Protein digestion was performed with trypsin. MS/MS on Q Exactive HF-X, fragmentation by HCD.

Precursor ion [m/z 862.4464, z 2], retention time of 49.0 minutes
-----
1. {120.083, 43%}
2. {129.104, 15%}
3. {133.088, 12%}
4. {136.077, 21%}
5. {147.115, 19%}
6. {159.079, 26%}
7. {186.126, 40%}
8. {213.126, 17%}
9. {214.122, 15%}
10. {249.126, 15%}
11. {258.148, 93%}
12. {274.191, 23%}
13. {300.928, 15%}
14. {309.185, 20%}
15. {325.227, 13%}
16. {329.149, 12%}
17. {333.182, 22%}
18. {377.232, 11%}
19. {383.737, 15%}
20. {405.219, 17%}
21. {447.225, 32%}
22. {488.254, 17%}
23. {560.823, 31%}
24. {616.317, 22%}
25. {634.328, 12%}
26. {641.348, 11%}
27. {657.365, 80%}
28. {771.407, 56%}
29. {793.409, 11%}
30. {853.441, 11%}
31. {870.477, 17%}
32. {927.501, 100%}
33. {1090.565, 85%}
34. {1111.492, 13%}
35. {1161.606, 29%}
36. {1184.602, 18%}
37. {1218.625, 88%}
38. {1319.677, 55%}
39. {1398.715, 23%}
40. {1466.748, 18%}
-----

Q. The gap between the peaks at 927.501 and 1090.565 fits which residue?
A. The two peaks differ by 163.064; this matches tyrosine (Y), residue mass 163.063.

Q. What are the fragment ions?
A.
| m/z | ion |
|---|---|
| 147.115 | y1 +K |
| 333.182 | y3 +GE |
| 447.225 | y4 +N |
| 657.365 | y6 +PI |
| 771.407 | y7 +N |
| 870.477 | y8 +V |
| 927.501 | y9 +G |
| 1090.565 | y10 +Y |
| 1161.606 | y11 +A |
| 1218.625 | y12 +G |
| 1319.677 | y13 +T |
| 1466.748 | y14 +F |
| 159.079 | b2 +TG |
| 258.148 | b3 +V |
| 405.219 | b4 +F |
| 634.328 | b7 +TGA |
| 129.104 | y1-H2O |
| 488.254 | b5-H2O |
| 616.317 | b7-H2O |
| 853.441 | parent-H2O 2+ |
| 186.126 | internal VN-CO |
| 214.122 | internal VN |
| 249.126 | internal FT |
| 120.083 | F immonium |
| 136.077 | Y immonium |

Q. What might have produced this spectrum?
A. TGVFTGAYGVNPINGEK (confident)

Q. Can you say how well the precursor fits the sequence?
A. Computed m/z 862.4361, giving +11.9 ppm error.